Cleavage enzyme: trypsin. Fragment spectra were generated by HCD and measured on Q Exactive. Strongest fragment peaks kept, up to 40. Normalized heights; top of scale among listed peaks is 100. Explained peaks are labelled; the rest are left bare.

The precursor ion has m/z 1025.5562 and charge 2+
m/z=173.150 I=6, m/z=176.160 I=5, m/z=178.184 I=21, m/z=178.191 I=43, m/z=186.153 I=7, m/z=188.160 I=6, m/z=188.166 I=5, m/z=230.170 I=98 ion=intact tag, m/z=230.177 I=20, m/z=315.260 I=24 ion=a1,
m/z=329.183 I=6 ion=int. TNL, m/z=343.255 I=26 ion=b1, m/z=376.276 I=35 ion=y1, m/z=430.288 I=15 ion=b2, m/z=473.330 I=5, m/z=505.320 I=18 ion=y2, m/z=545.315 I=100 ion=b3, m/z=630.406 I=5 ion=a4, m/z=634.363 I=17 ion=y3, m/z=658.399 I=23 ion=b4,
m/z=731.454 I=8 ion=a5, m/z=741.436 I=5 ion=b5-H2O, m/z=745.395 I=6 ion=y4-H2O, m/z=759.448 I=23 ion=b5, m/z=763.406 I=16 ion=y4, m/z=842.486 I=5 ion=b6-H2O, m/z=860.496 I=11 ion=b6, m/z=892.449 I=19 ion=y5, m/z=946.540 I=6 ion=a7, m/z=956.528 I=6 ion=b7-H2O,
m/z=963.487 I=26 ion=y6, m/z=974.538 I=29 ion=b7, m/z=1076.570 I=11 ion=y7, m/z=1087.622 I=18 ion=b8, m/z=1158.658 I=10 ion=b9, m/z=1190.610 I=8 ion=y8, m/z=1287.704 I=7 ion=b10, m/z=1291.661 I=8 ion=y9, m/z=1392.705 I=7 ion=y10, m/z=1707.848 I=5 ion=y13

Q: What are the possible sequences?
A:
1. (+229.16)-ISDLTTNLAEEEEK(+229.16) 0.99

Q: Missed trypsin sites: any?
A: No site was missed.

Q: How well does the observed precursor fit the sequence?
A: The expected m/z is 1025.5514, making the error +4.6 ppm.